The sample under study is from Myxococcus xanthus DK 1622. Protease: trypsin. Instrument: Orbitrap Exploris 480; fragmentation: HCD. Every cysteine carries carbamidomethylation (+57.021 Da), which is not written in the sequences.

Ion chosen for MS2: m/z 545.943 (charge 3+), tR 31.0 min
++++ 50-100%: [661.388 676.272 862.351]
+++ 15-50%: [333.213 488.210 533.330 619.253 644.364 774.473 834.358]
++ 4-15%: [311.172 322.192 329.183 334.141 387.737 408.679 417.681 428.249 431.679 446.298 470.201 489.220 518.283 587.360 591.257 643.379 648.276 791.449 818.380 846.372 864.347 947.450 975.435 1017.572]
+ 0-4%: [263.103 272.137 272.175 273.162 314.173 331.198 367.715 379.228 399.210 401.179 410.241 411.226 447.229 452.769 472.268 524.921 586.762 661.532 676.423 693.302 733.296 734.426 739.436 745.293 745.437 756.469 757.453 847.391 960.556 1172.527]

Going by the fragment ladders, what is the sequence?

With a charge of 3+, the precursor at m/z 545.943 amounts to 1634.807 Da as a neutral molecule.

y series, C-terminal end first, starting from the mass of water plus a proton (19.018):
y? 333.213: +314.195 = residues left unassigned
y? 446.298: +113.085 = L/I
y? 533.330: +87.032 = S
y? 661.388: +128.058 = Q
y? 774.473: +113.085 = L/I
y? 960.556: +186.083 = W
y? 1017.572: +57.016 = G
How far from the last y ion to MH+? 618.24 = residues left unassigned

We read the b series from the N-terminus, starting from a proton (1.007):
b2 272.137: +271.130 = a gap, perhaps D + R
b3 401.179: +129.042 = E
b4 488.210: +87.031 = S
b5 619.253: +131.043 = M
b6 676.272: +57.019 = G
b7 862.351: +186.079 = W
b8 975.435: +113.084 = L/I

These steps get as far as <271.130>ESMGWLQSL<314.195>, leaving the gaps open. Each L may be isoleucine.

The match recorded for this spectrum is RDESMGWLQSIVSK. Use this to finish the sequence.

RD weighs 271.128, for the gap of 271.130.
VSK weighs 314.195, for the gap of 314.195.
Whole peptide: calculated 1634.809 Da, measured 1634.807.

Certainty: 99%
What each peak is: 676.272 is b(6), 862.351 is b(7), 661.388 is y(6), 774.473 is y(7), 533.330 is y(5), 644.364 is y(6)-NH3, 619.253 is b(5), 333.213 is y(3), 488.210 is b(4), 834.358 is a(7), 975.435 is b(8), 591.257 is a(5), 643.379 is y(6)-H2O, 648.276 is a(6), 446.298 is y(4), 329.183 is int LQS, 322.192 is y(6)-H2O^2+, 431.679 is b(7)^2+, 311.172 is int LQS-H2O, 1017.572 is y(9), 387.737 is y(7)^2+, 470.201 is b(4)-H2O, 428.249 is int QSIV, 757.453 is y(7)-NH3, 960.556 is y(8), 472.268 is y(8)-NH3^2+, 331.198 is y(6)^2+, 272.137 is b(2), 401.179 is b(3), 756.469 is y(7)-H2O, 586.762 is b(10)-H2O^2+, 379.228 is y(7)-NH3^2+